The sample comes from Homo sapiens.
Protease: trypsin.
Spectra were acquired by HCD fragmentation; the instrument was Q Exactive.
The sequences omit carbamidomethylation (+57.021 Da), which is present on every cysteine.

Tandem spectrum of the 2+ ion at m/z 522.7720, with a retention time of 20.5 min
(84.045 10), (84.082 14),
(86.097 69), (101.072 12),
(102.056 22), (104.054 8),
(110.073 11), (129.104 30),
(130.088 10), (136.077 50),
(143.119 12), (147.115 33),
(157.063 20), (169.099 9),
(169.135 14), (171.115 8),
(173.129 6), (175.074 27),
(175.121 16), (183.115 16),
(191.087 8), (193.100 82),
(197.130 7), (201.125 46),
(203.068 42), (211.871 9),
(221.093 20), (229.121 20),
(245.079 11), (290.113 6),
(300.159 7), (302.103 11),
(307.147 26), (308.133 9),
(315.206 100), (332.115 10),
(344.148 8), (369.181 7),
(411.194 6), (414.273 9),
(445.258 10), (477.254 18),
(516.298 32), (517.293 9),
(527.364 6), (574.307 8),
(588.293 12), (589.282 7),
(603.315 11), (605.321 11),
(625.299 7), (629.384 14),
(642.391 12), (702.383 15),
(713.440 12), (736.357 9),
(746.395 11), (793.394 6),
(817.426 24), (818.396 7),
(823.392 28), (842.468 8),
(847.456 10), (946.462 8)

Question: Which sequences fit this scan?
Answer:
  SDEADLVPAK (very strong)

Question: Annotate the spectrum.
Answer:
m/z 147.115: y1
m/z 315.206: y3
m/z 414.273: y4
m/z 527.364: y5
m/z 642.391: y6
m/z 713.440: y7
m/z 842.468: y8
m/z 203.068: b2
m/z 332.115: b3
m/z 129.104: y1-H2O
m/z 130.088: y1-NH3
m/z 201.125: y2-NH3
m/z 175.074: a2
m/z 300.159: int ADL
m/z 84.045: imm(E-H2O)
m/z 84.082: imm(K-NH3)
m/z 86.097: imm(L/I)
m/z 102.056: imm(E)

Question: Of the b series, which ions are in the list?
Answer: b2 and b3.

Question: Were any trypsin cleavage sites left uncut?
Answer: It has none.